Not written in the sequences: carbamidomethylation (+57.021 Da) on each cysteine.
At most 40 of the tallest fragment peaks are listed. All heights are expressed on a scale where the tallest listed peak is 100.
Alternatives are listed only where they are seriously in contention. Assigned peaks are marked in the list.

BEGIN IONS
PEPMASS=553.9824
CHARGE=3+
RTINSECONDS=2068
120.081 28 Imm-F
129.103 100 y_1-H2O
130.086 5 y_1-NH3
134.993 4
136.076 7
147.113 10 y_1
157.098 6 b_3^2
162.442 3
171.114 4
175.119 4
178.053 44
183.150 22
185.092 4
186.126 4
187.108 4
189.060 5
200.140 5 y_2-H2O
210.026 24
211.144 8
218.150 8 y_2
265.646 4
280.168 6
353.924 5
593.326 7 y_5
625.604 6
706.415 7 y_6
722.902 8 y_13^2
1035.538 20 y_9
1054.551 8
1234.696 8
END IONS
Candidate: KSPIAKDVDLDFLAK [0.99]
Theoretical neutral mass: 1658.9243 Da | Precursor mass error: +0.6 ppm | Bonds covered: 7 of 14 | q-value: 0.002 | Observed mass: 1658.925 Da

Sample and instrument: Sample: Salmo salar. The sample: material: skin mucus; time: 7 weeks of feeding. Digestion: trypsin. Run on Q Exactive, fragmented with HCD.